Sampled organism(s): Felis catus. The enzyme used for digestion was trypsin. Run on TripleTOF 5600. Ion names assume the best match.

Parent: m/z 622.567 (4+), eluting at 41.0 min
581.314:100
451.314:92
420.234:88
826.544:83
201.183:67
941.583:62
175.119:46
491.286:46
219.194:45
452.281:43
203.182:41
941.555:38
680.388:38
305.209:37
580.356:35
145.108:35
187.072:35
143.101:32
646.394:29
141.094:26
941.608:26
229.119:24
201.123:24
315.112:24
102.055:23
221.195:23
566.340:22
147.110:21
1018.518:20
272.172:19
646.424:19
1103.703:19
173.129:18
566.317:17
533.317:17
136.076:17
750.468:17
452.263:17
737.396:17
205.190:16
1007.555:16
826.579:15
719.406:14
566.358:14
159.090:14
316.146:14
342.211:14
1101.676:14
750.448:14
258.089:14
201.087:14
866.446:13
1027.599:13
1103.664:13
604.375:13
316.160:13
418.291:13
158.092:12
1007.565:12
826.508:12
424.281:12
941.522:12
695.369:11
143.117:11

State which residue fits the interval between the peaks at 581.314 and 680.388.
It works out to 99.074, which fits valine (V) (residue mass 99.068).

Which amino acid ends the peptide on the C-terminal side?
Lysine, K.

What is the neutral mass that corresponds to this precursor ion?
Take the m/z, subtract 1.00728, multiply what remains by 4, and you get 2486.239 Da.

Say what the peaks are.
y1+ +K(+304.21) (451.314) | y2+ +E (580.356) | y4+ +GL (750.468) | y6+ +PC(+57.02) (1007.555) | y16++ (1018.518) | b1+ +(+304.21)-F (452.281) | b2+ +E (581.314) | b3+ +V (680.388) | b4+ +G (737.396) | b5+ +E (866.446) | b4-H2O+ (719.406) | a1+ (424.281) | int PC(+57.02)G (315.112) | int SLD (316.146) | imm E (102.055) | whole tag (305.209)

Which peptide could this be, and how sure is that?
(+304.21)-FEVGEGESLDLPC(+57.02)GLEK(+304.21) (0.90)